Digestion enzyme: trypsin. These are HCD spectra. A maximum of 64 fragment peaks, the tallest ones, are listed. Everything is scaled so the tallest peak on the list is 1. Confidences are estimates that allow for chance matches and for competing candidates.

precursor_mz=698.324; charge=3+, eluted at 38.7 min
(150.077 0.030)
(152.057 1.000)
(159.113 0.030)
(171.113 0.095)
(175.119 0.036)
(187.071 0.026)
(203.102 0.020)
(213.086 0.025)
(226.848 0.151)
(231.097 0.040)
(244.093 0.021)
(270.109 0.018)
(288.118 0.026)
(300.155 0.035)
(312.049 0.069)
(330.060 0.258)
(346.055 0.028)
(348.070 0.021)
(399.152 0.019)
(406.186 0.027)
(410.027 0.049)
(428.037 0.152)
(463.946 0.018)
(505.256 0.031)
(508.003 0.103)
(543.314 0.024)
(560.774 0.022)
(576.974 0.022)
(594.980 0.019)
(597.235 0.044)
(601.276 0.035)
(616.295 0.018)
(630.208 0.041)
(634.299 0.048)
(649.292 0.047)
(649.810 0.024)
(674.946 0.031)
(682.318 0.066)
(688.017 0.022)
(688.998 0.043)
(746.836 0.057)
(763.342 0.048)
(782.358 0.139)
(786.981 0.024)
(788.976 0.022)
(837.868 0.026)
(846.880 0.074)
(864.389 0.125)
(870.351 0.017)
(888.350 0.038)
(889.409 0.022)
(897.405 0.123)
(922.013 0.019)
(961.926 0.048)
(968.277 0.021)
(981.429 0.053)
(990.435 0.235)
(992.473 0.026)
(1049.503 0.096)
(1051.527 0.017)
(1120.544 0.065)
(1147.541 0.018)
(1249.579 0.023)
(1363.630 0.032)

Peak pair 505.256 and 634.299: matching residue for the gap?
The separation is 129.043, consistent with glutamate (E) at residue mass 129.043.

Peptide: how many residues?
Number of residues: 19.

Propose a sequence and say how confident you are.
IGETEAENEAGKTEEVC[+57.0215]AR
Est. probability: 0.99
Alternatives: none found

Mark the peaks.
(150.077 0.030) [n/a]
(152.057 1.000) [n/a]
(159.113 0.030) [n/a]
(171.113 0.095) [b_2]
(175.119 0.036) [y_1]
(187.071 0.026) [n/a]
(203.102 0.020) [n/a]
(213.086 0.025) [n/a]
(226.848 0.151) [n/a]
(231.097 0.040) [n/a]
(244.093 0.021) [n/a]
(270.109 0.018) [internal GET-H2O]
(288.118 0.026) [internal GET]
(300.155 0.035) [b_3]
(312.049 0.069) [n/a]
(330.060 0.258) [n/a]
(346.055 0.028) [n/a]
(348.070 0.021) [n/a]
(399.152 0.019) [n/a]
(406.186 0.027) [y_3]
(410.027 0.049) [n/a]
(428.037 0.152) [n/a]
(463.946 0.018) [n/a]
(505.256 0.031) [y_4]
(508.003 0.103) [n/a]
(543.314 0.024) [n/a]
(560.774 0.022) [y_10++]
(576.974 0.022) [n/a]
(594.980 0.019) [n/a]
(597.235 0.044) [n/a]
(601.276 0.035) [n/a]
(616.295 0.018) [n/a]
(630.208 0.041) [n/a]
(634.299 0.048) [y_5]
(649.292 0.047) [n/a]
(649.810 0.024) [n/a]
(674.946 0.031) [n/a]
(682.318 0.066) [y_12++]
(688.017 0.022) [n/a]
(688.998 0.043) [n/a]
(746.836 0.057) [y_13++]
(763.342 0.048) [y_6]
(782.358 0.139) [y_14++]
(786.981 0.024) [n/a]
(788.976 0.022) [n/a]
(837.868 0.026) [y_15-H2O++]
(846.880 0.074) [y_15++]
(864.389 0.125) [y_7]
(870.351 0.017) [n/a]
(888.350 0.038) [n/a]
(889.409 0.022) [n/a]
(897.405 0.123) [y_16++]
(922.013 0.019) [n/a]
(961.926 0.048) [y_17++]
(968.277 0.021) [n/a]
(981.429 0.053) [y_18-H2O++]
(990.435 0.235) [y_18++]
(992.473 0.026) [n/a]
(1049.503 0.096) [y_9]
(1051.527 0.017) [n/a]
(1120.544 0.065) [y_10]
(1147.541 0.018) [n/a]
(1249.579 0.023) [y_11]
(1363.630 0.032) [y_12]

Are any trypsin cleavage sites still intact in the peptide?
The missed-cleavage count is 1, with no cut after K12.